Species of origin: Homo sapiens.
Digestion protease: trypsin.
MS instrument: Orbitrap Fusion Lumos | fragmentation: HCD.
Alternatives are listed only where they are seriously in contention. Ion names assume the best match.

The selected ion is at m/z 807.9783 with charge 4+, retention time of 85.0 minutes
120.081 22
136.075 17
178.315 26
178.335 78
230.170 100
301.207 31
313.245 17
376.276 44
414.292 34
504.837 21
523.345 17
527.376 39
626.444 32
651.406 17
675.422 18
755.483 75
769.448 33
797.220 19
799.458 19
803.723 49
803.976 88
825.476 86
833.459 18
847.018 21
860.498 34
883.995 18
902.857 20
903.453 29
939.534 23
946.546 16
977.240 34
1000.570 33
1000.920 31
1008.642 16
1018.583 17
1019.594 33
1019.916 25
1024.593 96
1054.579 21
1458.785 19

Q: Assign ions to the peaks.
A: 120.08 imm F, 230.17 cleaved tag, 301.21 b1, 376.28 y1, 414.29 b2, 504.84 y4++, 523.35 y2, 527.38 b3, 626.44 b4, 651.41 y3, 675.42 y7++, 755.48 b5, 769.45 b12++, 803.72 prec-NH3++++, 803.98 prec-NH3++++ 13C, 825.48 y17+++, 884.00 b14++, 902.86 b20+++, 946.55 y12++, 1054.58 b17++

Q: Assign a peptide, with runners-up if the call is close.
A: {"[+229.1629]-ALIVEPSRELAEQTLNNIK[+229.1629]QFK[+229.1629]": "near certain"}